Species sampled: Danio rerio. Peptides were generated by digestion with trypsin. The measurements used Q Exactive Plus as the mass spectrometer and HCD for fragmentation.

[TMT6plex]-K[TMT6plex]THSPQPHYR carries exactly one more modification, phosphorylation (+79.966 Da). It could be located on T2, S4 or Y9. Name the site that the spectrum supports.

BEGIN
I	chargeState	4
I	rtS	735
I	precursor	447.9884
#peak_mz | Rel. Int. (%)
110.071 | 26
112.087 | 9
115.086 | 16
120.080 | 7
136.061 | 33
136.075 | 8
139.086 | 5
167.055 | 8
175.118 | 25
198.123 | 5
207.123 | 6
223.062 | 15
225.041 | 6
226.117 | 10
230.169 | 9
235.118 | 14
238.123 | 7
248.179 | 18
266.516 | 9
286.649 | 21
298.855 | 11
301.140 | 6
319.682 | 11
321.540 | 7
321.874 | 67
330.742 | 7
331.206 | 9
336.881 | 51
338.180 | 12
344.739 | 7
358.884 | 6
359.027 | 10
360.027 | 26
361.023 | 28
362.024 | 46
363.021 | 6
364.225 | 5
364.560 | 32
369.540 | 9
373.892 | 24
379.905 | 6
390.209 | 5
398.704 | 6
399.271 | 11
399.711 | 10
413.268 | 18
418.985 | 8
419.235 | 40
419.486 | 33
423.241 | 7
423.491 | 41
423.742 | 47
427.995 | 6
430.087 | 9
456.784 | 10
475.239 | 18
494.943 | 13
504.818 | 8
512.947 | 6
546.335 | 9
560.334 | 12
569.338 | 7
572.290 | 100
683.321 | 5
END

b2++ at 344.739 and b3++ at 413.268 will fit S4 but will not fit T2. The modification must be on S4, not on Y9, to fit y4++ at 286.649, y3+ at 475.239 and y4+ at 572.290. It sits on S4: [TMT6plex]-K[TMT6plex]THS[Phospho]PQPHYR.

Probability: 99%
Labelled peaks: 175.118 y1+, 338.180 y2+, 475.239 y3+, 238.123 y3++, 572.290 y4+, 286.649 y4++, 344.739 b2++, 413.268 b3++, 683.321 y5-NH3+, 560.334 b6-H3PO4++, 423.491 p-H3PO4++++, 110.071 immonium H, 112.087 immonium R-NH3, 136.075 immonium Y, 230.169 cleaved tag, 423.742 p-H3PO4++++ 13C